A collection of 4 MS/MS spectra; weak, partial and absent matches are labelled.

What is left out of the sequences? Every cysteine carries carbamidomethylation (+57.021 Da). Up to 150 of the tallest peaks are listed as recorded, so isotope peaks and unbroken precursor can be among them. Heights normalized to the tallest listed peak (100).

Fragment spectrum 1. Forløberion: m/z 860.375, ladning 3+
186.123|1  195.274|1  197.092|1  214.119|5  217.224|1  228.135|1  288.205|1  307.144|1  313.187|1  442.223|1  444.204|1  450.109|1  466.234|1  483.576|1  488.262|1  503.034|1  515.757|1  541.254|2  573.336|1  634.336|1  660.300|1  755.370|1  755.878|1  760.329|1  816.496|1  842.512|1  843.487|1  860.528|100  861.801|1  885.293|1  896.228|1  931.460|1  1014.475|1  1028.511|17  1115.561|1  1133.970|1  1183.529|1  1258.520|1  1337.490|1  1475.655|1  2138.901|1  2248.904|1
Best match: VNVQTLCECNCGDPPGVHPHCK picked at isotope +1
Posterior probability: 80%
Close rivals: VNVQ[Deamidated]TLCECNCGDPPGVHPHCK (confidence 5%)
Ions assigned (best match): 1028.511 y9+, 214.119 b2+, 541.254 y4+, 2248.904 y19-NH3+, 197.092 b2-NH3+, 186.123 a2+, 488.262 internal-PPGVH, 307.144 y2+, 931.460 y8+, 313.187 b3+, 444.204 y3+, 466.234 y8++, 1183.529 y11-NH3+, 228.135 internal-VQ, 450.109 internal-CEC

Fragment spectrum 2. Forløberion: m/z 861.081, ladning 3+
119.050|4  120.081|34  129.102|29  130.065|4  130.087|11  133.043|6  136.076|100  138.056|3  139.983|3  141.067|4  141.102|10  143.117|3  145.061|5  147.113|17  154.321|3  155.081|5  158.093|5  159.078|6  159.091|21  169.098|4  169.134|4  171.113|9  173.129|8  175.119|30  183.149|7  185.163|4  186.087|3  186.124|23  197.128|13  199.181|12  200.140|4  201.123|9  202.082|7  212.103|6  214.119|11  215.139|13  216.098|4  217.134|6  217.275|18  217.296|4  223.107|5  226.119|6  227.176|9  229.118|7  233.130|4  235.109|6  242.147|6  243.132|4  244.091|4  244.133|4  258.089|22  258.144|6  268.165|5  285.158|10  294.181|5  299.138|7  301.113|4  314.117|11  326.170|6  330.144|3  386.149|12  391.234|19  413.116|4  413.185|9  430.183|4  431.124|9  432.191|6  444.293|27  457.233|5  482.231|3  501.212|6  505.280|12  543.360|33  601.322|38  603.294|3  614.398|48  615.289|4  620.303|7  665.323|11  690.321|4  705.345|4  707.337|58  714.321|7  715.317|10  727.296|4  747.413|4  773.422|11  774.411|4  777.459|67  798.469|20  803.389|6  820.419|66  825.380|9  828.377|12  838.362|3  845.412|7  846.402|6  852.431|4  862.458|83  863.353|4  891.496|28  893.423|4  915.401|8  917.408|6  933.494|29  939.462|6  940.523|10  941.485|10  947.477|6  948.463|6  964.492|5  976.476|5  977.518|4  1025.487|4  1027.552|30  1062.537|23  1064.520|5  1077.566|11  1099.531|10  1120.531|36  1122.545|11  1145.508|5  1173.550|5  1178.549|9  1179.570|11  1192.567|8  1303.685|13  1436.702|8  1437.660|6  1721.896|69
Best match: NVAM[Oxidation]NSVINGQSGTEEIISDNPFK picked at isotope +1
Posterior probability: 85%
Close rivals: NVAM[Oxidation]NSVIN[Deamidated]GQSGTEEIISDNPFK (confidence 10%)
Ions assigned (best match): 820.419 y7+, 707.337 y6+, 120.081 F immonium, 129.102 y1-H2O+, 933.494 y8+, 186.124 a2+, 1062.537 y9+, 391.234 y3+, 147.113 y1+, 505.280 y4+, 214.119 b2+, 130.087 y1-NH3+, 285.158 b3+, 1436.702 y13+, 620.303 y5+, 714.321 b7-H2O+, 845.412 b8+, 803.389 y7-NH3+, 432.191 b4+, 294.181 y2+, 330.144 internal-GQSG

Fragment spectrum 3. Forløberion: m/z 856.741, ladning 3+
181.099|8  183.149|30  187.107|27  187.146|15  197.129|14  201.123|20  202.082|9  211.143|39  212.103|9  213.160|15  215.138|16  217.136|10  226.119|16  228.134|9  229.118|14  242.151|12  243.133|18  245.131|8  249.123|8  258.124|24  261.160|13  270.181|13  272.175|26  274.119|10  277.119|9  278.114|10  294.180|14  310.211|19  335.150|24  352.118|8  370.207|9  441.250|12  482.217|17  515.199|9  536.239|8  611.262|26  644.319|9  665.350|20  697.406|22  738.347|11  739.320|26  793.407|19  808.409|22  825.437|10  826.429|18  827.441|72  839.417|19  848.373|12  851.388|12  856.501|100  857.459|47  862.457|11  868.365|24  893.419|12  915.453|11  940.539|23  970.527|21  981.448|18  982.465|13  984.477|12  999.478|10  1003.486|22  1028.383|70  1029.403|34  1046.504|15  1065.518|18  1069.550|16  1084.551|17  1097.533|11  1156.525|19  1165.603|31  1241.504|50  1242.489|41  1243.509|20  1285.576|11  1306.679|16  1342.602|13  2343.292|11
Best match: IPPVFSWLQQQGGVCEQEFCR picked at isotope +3
Posterior probability: 95%
Ions assigned: 827.441 b7+, 1028.383 y7+, 1241.504 y10+, 211.143 b2+, 183.149 a2+, 611.262 y4+, 739.320 y5+, 335.150 y2+, 868.365 y6+, 940.539 b8+, 482.217 y3+, 1306.679 b11-H2O+, 294.180 internal-PPV, 441.250 internal-PPVF, 370.207 internal-LQQ

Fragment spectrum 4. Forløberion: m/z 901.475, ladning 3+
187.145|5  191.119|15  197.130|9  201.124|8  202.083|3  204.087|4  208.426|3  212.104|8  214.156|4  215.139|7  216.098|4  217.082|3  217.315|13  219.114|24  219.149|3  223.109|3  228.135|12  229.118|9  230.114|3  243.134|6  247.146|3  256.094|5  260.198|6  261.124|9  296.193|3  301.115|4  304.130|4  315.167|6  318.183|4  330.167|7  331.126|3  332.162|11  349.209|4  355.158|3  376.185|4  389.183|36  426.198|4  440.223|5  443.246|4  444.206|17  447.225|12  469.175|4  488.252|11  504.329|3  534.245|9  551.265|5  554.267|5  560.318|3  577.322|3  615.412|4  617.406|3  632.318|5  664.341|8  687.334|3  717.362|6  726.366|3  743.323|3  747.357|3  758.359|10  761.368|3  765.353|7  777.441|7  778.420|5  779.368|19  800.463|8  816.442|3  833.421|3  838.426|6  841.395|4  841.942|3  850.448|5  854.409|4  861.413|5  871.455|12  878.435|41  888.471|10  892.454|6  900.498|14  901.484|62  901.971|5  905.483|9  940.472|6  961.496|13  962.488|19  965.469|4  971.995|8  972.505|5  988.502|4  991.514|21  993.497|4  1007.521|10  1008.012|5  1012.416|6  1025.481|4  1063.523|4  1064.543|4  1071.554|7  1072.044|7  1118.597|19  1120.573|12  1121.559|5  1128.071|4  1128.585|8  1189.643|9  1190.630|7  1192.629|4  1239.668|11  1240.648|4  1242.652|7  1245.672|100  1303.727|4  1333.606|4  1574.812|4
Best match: AFVELGSDLSHSGVLANVQSLLDTTK picked at isotope +1
Posterior probability: 90%
Ions assigned: 219.114 b2+, 1118.597 y10+, 191.119 a2+, 447.225 b4+, 888.471 y8-NH3+, 905.483 y8+, 1189.643 y11+, 777.441 y7+, 1071.554 y21++, 318.183 b3+, 1192.629 y23++, 349.209 y3+, 577.322 y5+, 841.942 y16++, 560.318 b5+

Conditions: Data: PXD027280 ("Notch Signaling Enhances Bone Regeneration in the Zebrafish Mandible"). The origin of the sample is Danio rerio. Proteins were digested with trypsin. The instrument was Q Exactive HF. Peaks come from MaxQuant's processed lists, in which most multiply charged fragments are given as 1+.